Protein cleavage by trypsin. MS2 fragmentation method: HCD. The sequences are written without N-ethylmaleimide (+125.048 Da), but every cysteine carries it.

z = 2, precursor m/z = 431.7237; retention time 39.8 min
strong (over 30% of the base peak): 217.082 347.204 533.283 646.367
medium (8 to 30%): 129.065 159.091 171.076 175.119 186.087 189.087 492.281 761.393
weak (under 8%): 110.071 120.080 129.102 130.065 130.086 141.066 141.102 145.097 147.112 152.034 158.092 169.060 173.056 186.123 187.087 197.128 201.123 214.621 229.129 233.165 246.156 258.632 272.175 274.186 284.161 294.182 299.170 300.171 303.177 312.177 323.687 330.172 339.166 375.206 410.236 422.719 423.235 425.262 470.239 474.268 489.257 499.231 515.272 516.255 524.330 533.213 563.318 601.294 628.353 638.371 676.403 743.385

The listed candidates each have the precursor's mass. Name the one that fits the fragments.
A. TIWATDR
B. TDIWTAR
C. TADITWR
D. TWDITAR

B: TDIWTAR. Series b and y, matched ions: 2 for A, 8 for B, 2 for C and 5 for D.

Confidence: 0.99
Peak annotations:
175.119 → y1
246.156 → y2
347.204 → y3
533.283 → y4
646.367 → y5
323.687 → y5++
761.393 → y6
217.082 → b2
158.092 → y1-NH3
229.129 → y2-NH3
515.272 → y4-H2O
258.632 → y4-NH3++
628.353 → y5-H2O
743.385 → y6-H2O
189.087 → a2
422.719 → p-H2O++
272.175 → int IW-CO
300.171 → int IW
159.091 → immonium W